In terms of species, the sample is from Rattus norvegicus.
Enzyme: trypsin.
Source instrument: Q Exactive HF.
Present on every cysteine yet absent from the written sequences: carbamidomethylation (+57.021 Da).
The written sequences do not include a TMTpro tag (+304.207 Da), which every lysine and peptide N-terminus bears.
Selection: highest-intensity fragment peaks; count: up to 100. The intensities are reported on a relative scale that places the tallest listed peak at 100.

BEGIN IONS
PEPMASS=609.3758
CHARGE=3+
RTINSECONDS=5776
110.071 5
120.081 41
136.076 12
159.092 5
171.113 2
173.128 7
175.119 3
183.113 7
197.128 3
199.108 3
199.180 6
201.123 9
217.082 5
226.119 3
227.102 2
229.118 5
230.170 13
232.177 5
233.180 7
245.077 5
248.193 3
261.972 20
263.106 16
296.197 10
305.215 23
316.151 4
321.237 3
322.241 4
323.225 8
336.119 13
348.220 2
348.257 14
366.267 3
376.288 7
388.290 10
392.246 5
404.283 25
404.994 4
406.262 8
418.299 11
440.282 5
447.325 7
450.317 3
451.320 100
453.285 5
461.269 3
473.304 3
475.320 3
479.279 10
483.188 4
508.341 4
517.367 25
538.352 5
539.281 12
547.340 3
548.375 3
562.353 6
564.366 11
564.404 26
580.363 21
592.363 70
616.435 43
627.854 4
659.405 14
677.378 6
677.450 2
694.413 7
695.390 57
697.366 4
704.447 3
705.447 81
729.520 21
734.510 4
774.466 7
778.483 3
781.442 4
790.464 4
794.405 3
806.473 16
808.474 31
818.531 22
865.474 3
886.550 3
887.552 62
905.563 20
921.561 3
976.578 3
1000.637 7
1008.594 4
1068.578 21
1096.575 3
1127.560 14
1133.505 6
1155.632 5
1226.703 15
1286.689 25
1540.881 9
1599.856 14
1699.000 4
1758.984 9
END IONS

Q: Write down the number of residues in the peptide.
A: 11 residues in total.

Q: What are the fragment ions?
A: 451.320: y1 +K, 580.363: y2 +E, 695.390: y3 +D, 808.474: y4 +I, 921.561: y5 +L, 1008.594: y6 +S, 392.246: b1 +S, 479.279: b2 +S, 592.363: b3 +I, 705.447: b4 +L, 818.531: b5 +L, 905.563: b6 +S, 562.353: y2-H2O, 677.378: y3-H2O, 790.464: y4-H2O, 461.269: b2-H2O, 887.552: b6-H2O, 1000.637: b7-H2O, 564.366: a3, 677.450: a4, 173.128: int SI-CO, 183.113: int SI-H2O, 201.123: int SI, 217.082: int DE-CO, 229.118: int ID, 245.077: int DE, 305.215: cleaved tag

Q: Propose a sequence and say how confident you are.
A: SSILLSLIDEK (very high, 99%)

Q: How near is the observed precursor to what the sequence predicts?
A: Error -0.1 ppm vs. calculated m/z 609.3759.

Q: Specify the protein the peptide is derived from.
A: Sacsin (Sacs, D4A1D3), residues 2195 to 2205.

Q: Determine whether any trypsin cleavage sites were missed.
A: None present.

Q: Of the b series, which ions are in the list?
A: b1, b2, b3, b4, b5 and b6.